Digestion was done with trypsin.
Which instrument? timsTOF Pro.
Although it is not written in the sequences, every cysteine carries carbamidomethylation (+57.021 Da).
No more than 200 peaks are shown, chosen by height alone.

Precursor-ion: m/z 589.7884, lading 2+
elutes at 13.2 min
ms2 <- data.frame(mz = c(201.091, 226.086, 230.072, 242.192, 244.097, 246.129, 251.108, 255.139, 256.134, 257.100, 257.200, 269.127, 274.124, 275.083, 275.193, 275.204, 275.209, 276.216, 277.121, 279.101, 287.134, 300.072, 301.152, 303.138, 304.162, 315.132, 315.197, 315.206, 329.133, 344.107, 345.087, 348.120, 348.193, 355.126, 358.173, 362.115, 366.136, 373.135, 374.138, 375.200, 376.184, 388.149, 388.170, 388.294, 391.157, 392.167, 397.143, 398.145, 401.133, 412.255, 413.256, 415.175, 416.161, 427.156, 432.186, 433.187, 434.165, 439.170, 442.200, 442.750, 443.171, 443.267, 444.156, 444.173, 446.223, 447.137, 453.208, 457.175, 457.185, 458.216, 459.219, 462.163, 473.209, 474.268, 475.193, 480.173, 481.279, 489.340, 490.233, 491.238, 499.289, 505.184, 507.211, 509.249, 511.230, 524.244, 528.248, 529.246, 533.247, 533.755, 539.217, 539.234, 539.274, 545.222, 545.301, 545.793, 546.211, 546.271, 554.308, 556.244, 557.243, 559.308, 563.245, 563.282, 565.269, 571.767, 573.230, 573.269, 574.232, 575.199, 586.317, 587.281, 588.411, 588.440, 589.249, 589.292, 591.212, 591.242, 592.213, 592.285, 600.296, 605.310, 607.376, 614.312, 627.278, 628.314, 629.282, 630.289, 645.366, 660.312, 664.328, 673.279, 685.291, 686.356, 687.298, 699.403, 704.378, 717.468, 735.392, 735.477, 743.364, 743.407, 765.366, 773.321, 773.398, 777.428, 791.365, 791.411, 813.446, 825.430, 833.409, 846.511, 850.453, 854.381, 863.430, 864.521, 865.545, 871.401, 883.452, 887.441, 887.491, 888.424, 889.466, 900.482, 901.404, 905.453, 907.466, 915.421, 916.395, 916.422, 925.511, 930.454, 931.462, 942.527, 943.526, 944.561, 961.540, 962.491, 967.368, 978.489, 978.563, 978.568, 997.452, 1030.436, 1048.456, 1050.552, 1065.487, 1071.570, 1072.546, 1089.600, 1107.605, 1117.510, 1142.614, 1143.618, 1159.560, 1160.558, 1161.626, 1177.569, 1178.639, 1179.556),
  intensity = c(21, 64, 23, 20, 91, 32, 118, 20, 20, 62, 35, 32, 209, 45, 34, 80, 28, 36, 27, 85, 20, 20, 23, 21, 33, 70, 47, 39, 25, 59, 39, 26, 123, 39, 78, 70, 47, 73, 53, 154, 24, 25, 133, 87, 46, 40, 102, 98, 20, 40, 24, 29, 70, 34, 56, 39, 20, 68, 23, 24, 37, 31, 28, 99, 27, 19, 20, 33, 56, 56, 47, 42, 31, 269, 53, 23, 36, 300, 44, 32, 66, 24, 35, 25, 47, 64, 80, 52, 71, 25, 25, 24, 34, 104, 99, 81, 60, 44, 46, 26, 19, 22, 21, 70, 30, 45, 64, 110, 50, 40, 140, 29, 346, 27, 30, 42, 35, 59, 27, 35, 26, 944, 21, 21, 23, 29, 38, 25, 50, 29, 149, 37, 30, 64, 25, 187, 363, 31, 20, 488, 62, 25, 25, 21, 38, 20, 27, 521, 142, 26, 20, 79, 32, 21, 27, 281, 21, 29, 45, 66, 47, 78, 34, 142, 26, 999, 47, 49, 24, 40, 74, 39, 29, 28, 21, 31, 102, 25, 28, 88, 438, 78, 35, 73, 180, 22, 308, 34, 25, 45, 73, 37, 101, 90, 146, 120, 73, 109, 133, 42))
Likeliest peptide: ICNSVMVAER
Conf.: 99%
Share of listed intensity explained: 32%
Bonds covered: 8 of 9
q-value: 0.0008
Ion assignments:
m/z 246.129: a2
m/z 274.124: b2
m/z 287.134: y2-NH3
m/z 301.152: NSV internal
m/z 304.162: y2
m/z 358.173: y3-NH3
m/z 362.115: CNS internal
m/z 375.200: y3
m/z 388.170: b3
m/z 457.185: b4-H2O
m/z 474.268: y4
m/z 524.244: y9-H2O++
m/z 533.247: y9++
m/z 605.310: y5
m/z 687.298: b6-H2O
m/z 704.378: y6
m/z 773.398: y7-H2O
m/z 791.411: y7
m/z 887.441: y8-H2O
m/z 888.424: y8-NH3
m/z 905.453: y8
m/z 1048.456: y9-NH3
m/z 1065.487: y9
Probably co-isolated: DYSNISSPAPK, charge 2, m/z 589.79; its peaks: b2 279.101, y3 315.206, y4 412.255, b4 480.173, y5 499.289, y7 699.403, y8 813.446, y9 900.482